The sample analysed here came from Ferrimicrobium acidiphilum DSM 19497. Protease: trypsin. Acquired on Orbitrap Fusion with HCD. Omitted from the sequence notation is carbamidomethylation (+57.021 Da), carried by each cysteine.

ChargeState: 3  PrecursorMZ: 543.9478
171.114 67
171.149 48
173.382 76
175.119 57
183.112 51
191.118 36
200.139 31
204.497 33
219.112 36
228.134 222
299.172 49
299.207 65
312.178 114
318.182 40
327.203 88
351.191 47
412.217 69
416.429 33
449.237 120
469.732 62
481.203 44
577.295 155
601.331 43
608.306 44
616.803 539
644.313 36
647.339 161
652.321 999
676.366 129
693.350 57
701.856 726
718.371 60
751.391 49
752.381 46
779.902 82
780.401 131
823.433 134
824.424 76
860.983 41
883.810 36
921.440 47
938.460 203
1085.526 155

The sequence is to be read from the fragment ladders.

For the precursor at m/z 543.9478 in charge state 3+, the neutral mass is 1628.822 Da.

Reading the y ions from the C-terminus, with water plus a proton (19.018) as the start:
y1 175.119: +156.101 = R
y2 312.178: +137.059 = H
y3 449.237: +137.059 = H
y4 577.295: +128.058 = Q
y5 676.366: +99.071 = V
y6 823.433: +147.067 = F
y7 938.460: +115.027 = D
y8 1085.526: +147.066 = F
What is left from the last y ion to MH+: 544.30 = an unassigned stretch

The b ladder begins at 1.007 (a proton) and is read from the N-terminus:
b ion 228.134: +227.127 = a gap (could be A + R, or L/I + N, or Q + V, in either order)
b ion 327.203: +99.069 = V

Given the precursor mass, the b ion at 327.203 and the y ion at 1085.526 break bonds that are 218.11 apart: a gap (could be A + F, in either order)

What the steps support is [227.127]V[218.11]FDFVQHHR; they leave the rest open.

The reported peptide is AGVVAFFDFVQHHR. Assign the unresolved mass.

Gap 227.127 -> AGV (227.127)
Gap 218.11 -> AF (218.106)
Its calculated mass is 1628.821 Da, and the precursor gives 1628.822.

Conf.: confident, 99%
Peak annotations: 175.119 -> y(1) | 312.178 -> y(2) | 449.237 -> y(3) | 577.295 -> y(4) | 676.366 -> y(5) | 823.433 -> y(6) | 412.217 -> y(6)++ | 938.460 -> y(7) | 469.732 -> y(7)++ | 1085.526 -> y(8) | 616.803 -> y(9)++ | 652.321 -> y(10)++ | 701.856 -> y(11)++ | 751.391 -> y(12)++ | 779.902 -> y(13)++ | 228.134 -> b(3) | 327.203 -> b(4) | 921.440 -> y(7)-NH3 | 200.139 -> a(3) | 299.207 -> a(4) | 171.114 -> VA internal | 191.118 -> AF-CO internal | 219.112 -> AF internal | 318.182 -> VAF internal | 780.401 -> y(13)++ isotope